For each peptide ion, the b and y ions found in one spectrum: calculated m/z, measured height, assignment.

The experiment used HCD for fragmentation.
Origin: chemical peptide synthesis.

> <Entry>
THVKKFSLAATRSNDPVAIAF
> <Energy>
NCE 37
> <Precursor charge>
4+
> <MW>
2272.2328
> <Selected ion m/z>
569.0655
{166.09, 1000} [y(1)]
{237.12, 263} [y(2)]
{239.11, 346} [b(2)]
{338.18, 262} [b(3)]
{466.28, 54} [b(4)]
{471.28, 38} [b(8)++]
{506.80, 43} [b(9)++]
{542.32, 19} [b(10)++]
{552.97, 496} [b(15)+++]
{585.32, 257} [b(16)+++]
{594.37, 30} [b(5)]
{603.33, 15} [y(17)+++]
{618.34, 40} [b(17)+++]
{724.74, 23} [y(20)+++]
{771.43, 23} [b(14)++]
{828.94, 901} [b(15)++]
{877.47, 268} [b(16)++]
{927.01, 149} [b(17)++]
{941.56, 33} [b(8)]
{962.52, 231} [b(18)++]

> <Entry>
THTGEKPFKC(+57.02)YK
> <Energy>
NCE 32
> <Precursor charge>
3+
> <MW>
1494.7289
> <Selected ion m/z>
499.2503
{147.11, 270} [y(1)]
{239.11, 1000} [b(2)]
{310.18, 127} [y(2)]
{340.16, 86} [b(3)]
{421.72, 390} [y(6)++]
{470.21, 155} [y(3)]
{485.76, 171} [y(7)++]
{578.79, 91} [y(9)++]
{598.30, 105} [y(4)]
{629.32, 836} [y(10)++]
{675.32, 128} [b(11)++]
{745.37, 179} [y(5)]
{842.42, 416} [y(6)]

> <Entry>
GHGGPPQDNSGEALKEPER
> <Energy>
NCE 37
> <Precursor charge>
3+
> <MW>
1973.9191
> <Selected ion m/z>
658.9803
{175.12, 323} [y(1)]
{195.09, 1000} [b(2)]
{203.60, 38} [b(5)++]
{252.11, 276} [b(3)]
{304.16, 21} [y(2)]
{309.13, 200} [b(4)]
{316.15, 22} [b(7)++]
{329.68, 110} [y(5)++]
{373.66, 29} [b(8)++]
{386.22, 26} [y(6)++]
{401.21, 940} [y(3)]
{406.18, 202} [b(5)]
{421.74, 59} [y(7)++]
{430.69, 14} [b(9)++]
{474.20, 17} [b(10)++]
{486.26, 17} [y(8)++]
{502.71, 15} [b(11)++]
{503.24, 61} [b(6)]
{514.77, 53} [y(9)++]
{530.26, 512} [y(4)]
{558.29, 47} [y(10)++]
{567.23, 22} [b(12)++]
{615.31, 58} [y(11)++]
{631.29, 103} [b(7)]
{658.35, 603} [y(5)]
{672.82, 34} [y(12)++]
{736.85, 30} [y(13)++]
{746.32, 100} [b(8)]
{771.44, 328} [y(6)]
{785.38, 215} [y(14)++]
{833.91, 478} [y(15)++]
{842.47, 383} [y(7)]
{860.36, 45} [b(9)]
{862.42, 49} [y(16)++]
{890.93, 82} [y(17)++]
{947.40, 24} [b(10)]
{971.52, 125} [y(8)]
{1004.42, 31} [b(11)]
{1028.54, 307} [y(9)]
{1115.57, 173} [y(10)]
{1133.46, 31} [b(12)]
{1204.50, 53} [b(13)]
{1229.61, 143} [y(11)]
{1317.58, 18} [b(14)]
{1344.64, 133} [y(12)]
{1472.70, 41} [y(13)]
{1569.75, 135} [y(14)]

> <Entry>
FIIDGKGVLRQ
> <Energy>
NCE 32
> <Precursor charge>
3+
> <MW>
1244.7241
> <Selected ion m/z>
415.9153
{147.08, 37} [y(1)]
{261.16, 70} [b(2)]
{303.18, 52} [y(2)]
{350.73, 65} [y(6)++]
{379.24, 266} [y(7)++]
{416.26, 179} [y(3)]
{436.75, 365} [y(8)++]
{489.27, 6} [b(4)]
{493.29, 256} [y(9)++]
{515.33, 100} [y(4)]
{549.84, 78} [y(10)++]
{550.33, 35} [b(10)++]
{572.35, 1000} [y(5)]
{700.45, 59} [y(6)]
{757.47, 262} [y(7)]
{872.49, 281} [y(8)]
{985.58, 19} [y(9)]

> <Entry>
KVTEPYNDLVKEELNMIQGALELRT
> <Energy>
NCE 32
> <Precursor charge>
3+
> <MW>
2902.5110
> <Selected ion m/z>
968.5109
{228.17, 207} [b(2)]
{276.17, 92} [y(2)]
{329.22, 105} [b(3)]
{389.25, 354} [y(3)]
{458.26, 368} [b(4)]
{474.23, 32} [b(8)++]
{518.29, 156} [y(4)]
{530.77, 20} [b(9)++]
{555.31, 16} [b(5)]
{580.30, 24} [b(10)++]
{631.38, 179} [y(5)]
{702.41, 84} [y(6)]
{708.87, 66} [b(12)++]
{718.38, 69} [b(6)]
{759.44, 788} [y(7)]
{773.39, 109} [b(13)++]
{829.94, 75} [b(14)++]
{832.42, 37} [b(7)]
{872.97, 88} [y(15)++]
{886.96, 51} [b(15)++]
{887.49, 1000} [y(8)]
{947.45, 112} [b(8)]
{952.48, 49} [b(16)++]
{1000.58, 449} [y(9)]
{1009.02, 40} [b(17)++]
{1060.53, 94} [b(9)]
{1093.58, 27} [y(19)++]
{1131.62, 207} [y(10)]
{1159.60, 196} [b(10)]
{1193.62, 20} [b(21)++]
{1223.64, 93} [y(21)++]
{1245.66, 260} [y(11)]
{1338.68, 44} [y(23)++]
{1358.75, 88} [y(12)]
{1388.22, 17} [y(24)++]
{1487.79, 38} [y(13)]

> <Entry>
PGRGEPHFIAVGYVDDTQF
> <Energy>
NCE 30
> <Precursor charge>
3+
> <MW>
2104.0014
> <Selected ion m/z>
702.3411
{155.08, 5} [b(2)]
{166.09, 297} [y(1)]
{249.13, 3} [b(5)++]
{294.14, 170} [y(2)]
{311.18, 16} [b(3)]
{366.18, 270} [b(7)++]
{368.20, 6} [b(4)]
{395.19, 32} [y(3)]
{439.72, 562} [b(8)++]
{496.26, 440} [b(9)++]
{497.25, 283} [b(5)]
{510.22, 5} [y(4)]
{531.78, 751} [b(10)++]
{581.31, 360} [b(11)++]
{594.30, 14} [b(6)]
{609.82, 1000} [b(12)++]
{691.35, 832} [b(13)++]
{731.36, 116} [b(7)]
{740.89, 266} [b(14)++]
{798.40, 221} [b(15)++]
{855.92, 369} [b(16)++]
{878.43, 69} [b(8)]
{897.92, 96} [y(16)++]
{906.44, 95} [b(17)++]
{970.47, 59} [b(18)++]
{991.51, 110} [b(9)]
{1062.55, 56} [b(10)]
{1161.62, 60} [b(11)]
{1218.64, 25} [b(12)]
{1381.70, 15} [b(13)]

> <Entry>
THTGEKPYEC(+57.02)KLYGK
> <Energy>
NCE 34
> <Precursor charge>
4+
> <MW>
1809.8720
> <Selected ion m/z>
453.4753
{147.11, 434} [y(1)]
{204.13, 578} [y(2)]
{239.11, 1000} [b(2)]
{240.64, 35} [y(4)++]
{340.16, 171} [b(3)]
{367.20, 614} [y(3)]
{384.71, 156} [y(6)++]
{386.53, 145} [y(9)+++]
{397.18, 80} [b(4)]
{449.23, 100} [y(7)++]
{480.28, 281} [y(4)]
{491.25, 36} [y(12)+++]
{522.24, 67} [b(9)++]
{524.93, 38} [y(13)+++]
{526.23, 146} [b(5)]
{530.76, 164} [y(8)++]
{579.29, 414} [y(9)++]
{643.33, 38} [y(10)++]
{654.32, 74} [b(6)]
{736.37, 62} [y(12)++]
{751.37, 31} [b(7)]
{768.41, 140} [y(6)]
{897.45, 171} [y(7)]
{1060.51, 100} [y(8)]
{1157.57, 62} [y(9)]

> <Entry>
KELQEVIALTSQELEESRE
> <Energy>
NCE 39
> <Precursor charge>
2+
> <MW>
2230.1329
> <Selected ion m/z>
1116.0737
{258.14, 488} [b(2)]
{304.16, 258} [y(2)]
{371.23, 269} [b(3)]
{391.19, 1000} [y(3)]
{520.24, 534} [y(4)]
{628.33, 296} [b(5)]
{727.40, 347} [b(6)]
{762.36, 659} [y(6)]
{891.41, 257} [y(7)]
{1019.46, 175} [y(8)]
{1106.50, 611} [y(9)]
{1207.54, 659} [y(10)]
{1320.63, 678} [y(11)]
{1391.66, 690} [y(12)]
{1504.75, 448} [y(13)]
{1603.82, 175} [y(14)]

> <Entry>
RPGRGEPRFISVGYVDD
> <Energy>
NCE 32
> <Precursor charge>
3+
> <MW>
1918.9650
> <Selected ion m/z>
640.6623
{134.04, 265} [y(1)]
{234.15, 33} [b(4)++]
{249.07, 769} [y(2)]
{254.16, 62} [b(2)]
{262.66, 31} [b(5)++]
{327.18, 446} [b(6)++]
{348.14, 97} [y(3)]
{453.75, 44} [b(8)++]
{583.83, 40} [b(10)++]
{627.35, 46} [b(11)++]
{653.35, 58} [b(6)]
{676.88, 116} [b(12)++]
{705.39, 689} [b(13)++]
{786.92, 1000} [b(14)++]
{833.91, 70} [y(15)++]
{836.46, 350} [b(15)++]
{882.44, 114} [y(16)++]
{893.97, 100} [b(16)++]
{1267.63, 141} [y(11)]

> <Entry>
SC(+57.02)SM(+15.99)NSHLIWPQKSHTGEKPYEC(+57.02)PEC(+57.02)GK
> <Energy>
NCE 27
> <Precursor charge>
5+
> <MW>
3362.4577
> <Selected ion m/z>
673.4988
{147.11, 170} [y(1)]
{204.13, 98} [y(2)]
{248.07, 684} [b(2)]
{364.16, 143} [y(3)]
{410.64, 73} [b(7)++]
{564.58, 50} [y(14)+++]
{570.23, 253} [y(9)++]
{590.26, 282} [y(5)]
{593.59, 159} [y(15)+++]
{616.76, 69} [b(10)++]
{636.29, 144} [y(16)+++]
{711.32, 1000} [y(18)+++]
{727.31, 133} [y(12)++]
{750.29, 134} [y(6)]
{773.35, 469} [y(19)+++]
{777.83, 263} [y(13)++]
{811.04, 150} [y(20)+++]
{846.36, 225} [y(14)++]
{848.74, 156} [y(21)+++]
{879.33, 108} [y(7)]
{889.88, 197} [y(15)++]
{953.92, 112} [y(16)++]
{1066.48, 264} [y(18)++]
{1139.45, 151} [y(9)]

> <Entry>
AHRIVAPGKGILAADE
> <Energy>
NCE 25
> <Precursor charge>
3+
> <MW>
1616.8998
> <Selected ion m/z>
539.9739
{148.06, 575} [y(1)]
{209.10, 47} [b(2)]
{239.65, 16} [b(4)++]
{263.09, 667} [y(2)]
{289.18, 111} [b(5)++]
{324.70, 306} [b(6)++]
{334.12, 90} [y(3)]
{365.20, 34} [b(3)]
{373.23, 21} [b(7)++]
{405.16, 38} [y(4)]
{465.79, 17} [b(9)++]
{478.29, 41} [b(4)]
{485.76, 161} [y(10)++]
{494.30, 33} [b(10)++]
{518.25, 22} [y(5)]
{521.28, 13} [y(11)++]
{550.84, 98} [b(11)++]
{577.36, 212} [b(5)]
{607.38, 166} [b(12)++]
{642.90, 325} [b(13)++]
{648.39, 526} [b(6)]
{678.42, 566} [b(14)++]
{688.35, 5} [y(7)]
{705.41, 20} [y(14)++]
{735.93, 1000} [b(15)++]
{745.45, 17} [b(7)]
{773.94, 6} [y(15)++]
{802.47, 21} [b(8)]
{873.47, 20} [y(9)]
{930.56, 18} [b(9)]
{970.52, 77} [y(10)]
{1041.56, 17} [y(11)]

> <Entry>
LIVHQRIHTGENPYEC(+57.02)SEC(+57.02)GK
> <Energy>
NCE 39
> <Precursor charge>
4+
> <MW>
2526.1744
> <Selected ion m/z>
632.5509
{147.11, 156} [y(1)]
{204.13, 169} [y(2)]
{227.18, 190} [b(2)]
{326.24, 25} [b(3)]
{364.16, 442} [y(3)]
{370.64, 21} [y(6)++]
{463.30, 33} [b(4)]
{466.92, 42} [b(12)+++]
{493.21, 104} [y(4)]
{499.31, 87} [b(8)++]
{549.83, 67} [b(9)++]
{580.24, 214} [y(5)]
{642.86, 206} [b(11)++]
{699.88, 1000} [b(12)++]
{740.27, 240} [y(6)]
{747.46, 33} [b(6)]
{860.55, 37} [b(7)]
{869.31, 230} [y(7)]
{997.61, 59} [b(8)]